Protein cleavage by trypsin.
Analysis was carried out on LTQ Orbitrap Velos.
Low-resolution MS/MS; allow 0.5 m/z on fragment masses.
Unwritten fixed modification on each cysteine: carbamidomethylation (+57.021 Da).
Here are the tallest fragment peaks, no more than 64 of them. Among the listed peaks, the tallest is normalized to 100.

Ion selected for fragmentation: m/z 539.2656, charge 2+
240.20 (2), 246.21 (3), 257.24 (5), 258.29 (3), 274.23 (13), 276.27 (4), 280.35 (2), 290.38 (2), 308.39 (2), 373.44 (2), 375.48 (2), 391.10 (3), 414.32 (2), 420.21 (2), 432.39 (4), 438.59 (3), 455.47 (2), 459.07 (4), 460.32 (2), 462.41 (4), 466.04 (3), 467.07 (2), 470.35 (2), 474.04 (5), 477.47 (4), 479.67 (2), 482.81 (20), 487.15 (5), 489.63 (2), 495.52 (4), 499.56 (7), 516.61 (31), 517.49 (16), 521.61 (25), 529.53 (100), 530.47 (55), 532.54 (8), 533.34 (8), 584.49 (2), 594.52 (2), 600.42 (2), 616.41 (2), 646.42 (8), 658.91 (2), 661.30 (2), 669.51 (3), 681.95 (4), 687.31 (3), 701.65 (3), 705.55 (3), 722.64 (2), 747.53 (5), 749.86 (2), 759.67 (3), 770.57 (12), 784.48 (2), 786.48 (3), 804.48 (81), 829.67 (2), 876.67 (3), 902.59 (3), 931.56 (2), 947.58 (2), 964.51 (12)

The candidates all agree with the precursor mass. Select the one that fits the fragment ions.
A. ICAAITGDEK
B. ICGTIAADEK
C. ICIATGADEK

Answer: B
Matched b and y ions by option: 9 for A, 14 for B and 10 for C.

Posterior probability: 99%
Fragment annotation:
246.21: a2
274.23: b2
276.27: y2
414.32: b4-18
432.39: b4
462.41: y4
482.81: y9^2+
533.34: y5
616.41: b6
646.42: y6
669.51: b7-18
747.53: y7
784.48: b8-18
786.48: y8-18
804.48: y8
931.56: b9
947.58: y9-17
964.51: y9